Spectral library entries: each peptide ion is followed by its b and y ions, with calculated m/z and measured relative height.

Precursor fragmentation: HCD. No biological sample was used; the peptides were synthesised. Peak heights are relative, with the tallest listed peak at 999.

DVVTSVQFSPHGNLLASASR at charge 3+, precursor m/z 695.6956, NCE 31
175.1190 [150] = y1
215.1026 [999] = b2
262.1510 [40] = y2
314.1711 [250] = b3
333.1881 [50] = y3
415.2187 [100] = b4
420.2201 [130] = y4
491.2572 [210] = y5
502.2508 [30] = b5
513.2780 [330] = y10^2
561.8044 [400] = y11^2
604.3413 [140] = y6
605.3204 [230] = y12^2
678.8546 [220] = y13^2
717.4254 [60] = y7
742.8839 [230] = y14^2
792.4181 [320] = y15^2
831.4683 [90] = y8
835.9341 [440] = y16^2
886.4579 [689] = y17^2
888.4897 [380] = y9
935.9921 [290] = y18^2
1025.5487 [130] = y10
1060.5310 [20] = b10
1122.6014 [729] = y11
1209.6334 [330] = y12
1356.7019 [200] = y13
1484.7605 [60] = y14

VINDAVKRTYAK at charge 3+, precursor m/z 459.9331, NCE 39
147.1128 [919] = y1
213.1598 [290] = b2
218.1499 [509] = y2
381.2133 [120] = y3
383.7321 [130] = y6^2
433.2664 [160] = y7^2
468.7849 [589] = y8^2
482.2609 [150] = y4
526.2984 [450] = y9^2
583.3198 [789] = y10^2
638.3621 [599] = y5
639.8619 [260] = y11^2
766.4570 [999] = y6
865.5254 [589] = y7
936.5625 [619] = y8
1051.5895 [360] = y9
1165.6324 [140] = y10

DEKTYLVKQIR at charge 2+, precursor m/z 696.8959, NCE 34
175.1190 [430] = y1
245.0768 [150] = b2
288.2030 [120] = y2
373.1718 [150] = b3
378.7581 [30] = y6^2
416.2616 [240] = y3
460.2898 [100] = y7^2
474.2195 [390] = b4
510.8137 [170] = y8^2
544.3566 [599] = y4
574.8611 [400] = y9^2
637.2828 [90] = b5
639.3824 [220] = y10^2
643.4250 [729] = y5
750.3668 [80] = b6
756.5090 [789] = y6
849.4352 [30] = b7
919.5724 [999] = y7
1020.6201 [929] = y8
1105.5887 [10] = b9
1148.7150 [60] = y9
1218.6729 [20] = b10

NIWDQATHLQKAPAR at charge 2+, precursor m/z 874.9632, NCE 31
175.1190 [158] = y1
228.1343 [315] = b2
343.2088 [421] = y3
414.2459 [368] = y4
529.2405 [53] = b4
542.3409 [210] = y5
610.8466 [315] = y11^2
657.2991 [53] = b5
668.3600 [210] = y12^2
670.3995 [368] = y6
728.3362 [105] = b6
761.3997 [999] = y13^2
783.4835 [315] = y7
817.9417 [105] = y14^2
920.5425 [368] = y8
966.4428 [105] = b8
1021.5901 [421] = y9
1079.5269 [158] = b9
1092.6272 [421] = y10
1207.5854 [105] = b10
1220.6858 [263] = y11
1335.6804 [526] = b11
1406.7175 [53] = b12
1521.7921 [315] = y13

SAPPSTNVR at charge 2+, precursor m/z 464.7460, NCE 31
159.0764 [20] = b2
175.1190 [10] = y1
337.1850 [160] = y6^2
385.7114 [999] = y7^2
576.3100 [50] = y5
673.3628 [290] = y6
770.4155 [70] = y7